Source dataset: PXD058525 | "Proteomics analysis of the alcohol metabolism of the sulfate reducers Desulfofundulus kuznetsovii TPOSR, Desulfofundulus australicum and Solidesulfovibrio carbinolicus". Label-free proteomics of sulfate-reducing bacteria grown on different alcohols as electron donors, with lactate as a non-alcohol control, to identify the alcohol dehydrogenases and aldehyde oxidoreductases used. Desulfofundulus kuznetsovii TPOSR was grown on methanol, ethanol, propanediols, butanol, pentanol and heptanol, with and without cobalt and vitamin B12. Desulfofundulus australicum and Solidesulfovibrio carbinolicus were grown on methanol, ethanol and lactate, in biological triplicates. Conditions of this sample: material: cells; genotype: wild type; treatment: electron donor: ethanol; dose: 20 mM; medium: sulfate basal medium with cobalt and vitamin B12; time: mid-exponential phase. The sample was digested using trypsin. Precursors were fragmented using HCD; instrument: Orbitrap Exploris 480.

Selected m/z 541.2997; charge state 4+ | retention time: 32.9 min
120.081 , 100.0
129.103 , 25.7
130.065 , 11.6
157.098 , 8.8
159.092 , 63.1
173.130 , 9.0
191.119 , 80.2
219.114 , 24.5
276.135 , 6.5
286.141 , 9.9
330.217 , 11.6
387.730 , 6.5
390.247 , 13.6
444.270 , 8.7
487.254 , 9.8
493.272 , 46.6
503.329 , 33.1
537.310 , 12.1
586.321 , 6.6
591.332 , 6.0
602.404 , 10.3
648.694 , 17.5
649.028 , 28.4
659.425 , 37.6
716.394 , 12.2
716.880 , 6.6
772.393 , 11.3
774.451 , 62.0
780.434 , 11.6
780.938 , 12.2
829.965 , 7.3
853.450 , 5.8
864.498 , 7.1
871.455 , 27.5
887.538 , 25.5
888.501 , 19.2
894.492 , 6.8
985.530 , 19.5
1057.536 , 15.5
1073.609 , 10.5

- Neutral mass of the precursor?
  2161.170 Da, obtained as 4 × (m/z − 1.00728).

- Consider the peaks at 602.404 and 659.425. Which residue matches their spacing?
  Difference 57.021, in line with glycine (G) (residue mass 57.021).

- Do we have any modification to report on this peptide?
  None.

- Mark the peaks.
  390.25 is y3 +SRK | 503.33 is y4 +L | 602.40 is y5 +V | 659.43 is y6 +G | 330.22 is y6++ | 774.45 is y7 +D | 387.73 is y7++ | 887.54 is y8 +L | 444.27 is y8++ | 1073.61 is y9 +W | 537.31 is y9++ | 716.39 is y13++ | 780.43 is y14++ +K | 829.97 is y15++ +V | 894.49 is y16++ +E | 648.69 is y18+++ +GV | 219.11 is b2 +AF | 276.14 is b3 +G | 129.10 is y1-H2O | 191.12 is a2 | 157.10 is int GV | 286.14 is int GVE | 120.08 is Imm-F | 159.09 is Imm-W | 649.03 is y18+++ M+1 | 780.94 is y14++ M+1

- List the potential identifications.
  AFGVEVKGDSVWLDGVLSRK - 99%

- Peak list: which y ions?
  y3, y4, y5, y6, y7, y8, y9, y13, y14, y15, y16 and y18.

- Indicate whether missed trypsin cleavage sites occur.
  2, located after K7 and R19.

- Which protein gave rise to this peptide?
  inorganic diphosphatase (C3Y92_11915, A0A4P6HRG7, Solidesulfovibrio carbinolicus), residues 275 to 294.

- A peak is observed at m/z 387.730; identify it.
  m/z 387.730 is assigned as y7++, that is, the last 7 residues (DGVLSRK), charge 2+.